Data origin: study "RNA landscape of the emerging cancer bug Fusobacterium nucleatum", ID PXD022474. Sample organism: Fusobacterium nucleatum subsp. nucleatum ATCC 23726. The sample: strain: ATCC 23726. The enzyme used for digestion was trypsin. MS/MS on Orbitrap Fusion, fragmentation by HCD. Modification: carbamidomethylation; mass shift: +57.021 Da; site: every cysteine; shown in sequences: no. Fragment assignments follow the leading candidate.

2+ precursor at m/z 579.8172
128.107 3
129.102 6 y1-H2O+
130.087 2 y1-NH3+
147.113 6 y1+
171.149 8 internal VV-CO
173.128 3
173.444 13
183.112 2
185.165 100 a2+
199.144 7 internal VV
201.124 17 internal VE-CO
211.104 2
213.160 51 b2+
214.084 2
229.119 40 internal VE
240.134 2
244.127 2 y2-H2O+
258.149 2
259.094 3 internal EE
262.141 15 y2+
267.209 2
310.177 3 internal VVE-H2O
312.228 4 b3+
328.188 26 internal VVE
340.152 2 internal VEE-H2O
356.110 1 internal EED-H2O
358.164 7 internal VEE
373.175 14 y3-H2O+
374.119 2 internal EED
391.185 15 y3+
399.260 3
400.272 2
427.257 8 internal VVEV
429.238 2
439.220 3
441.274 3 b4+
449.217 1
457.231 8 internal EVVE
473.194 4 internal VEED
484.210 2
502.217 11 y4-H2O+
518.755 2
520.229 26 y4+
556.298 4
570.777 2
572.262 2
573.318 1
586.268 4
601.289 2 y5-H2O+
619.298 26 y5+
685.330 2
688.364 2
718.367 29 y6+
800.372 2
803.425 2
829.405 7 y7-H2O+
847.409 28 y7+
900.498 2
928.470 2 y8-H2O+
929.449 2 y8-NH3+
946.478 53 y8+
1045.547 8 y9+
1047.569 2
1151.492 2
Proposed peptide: IVVEVVEEDK
Certainty: 99%
Close rivals: n/a
Theoretical neutral mass: 1157.6180 Da | Bond coverage: 9 of 9 | Protein match: Pyridine nucleotide-disulfide oxidoreductase (HMPREF0397_0780, D5RC45) | Location: 412-421 | Observed mass: 1157.620 Da | Order taken from the database: none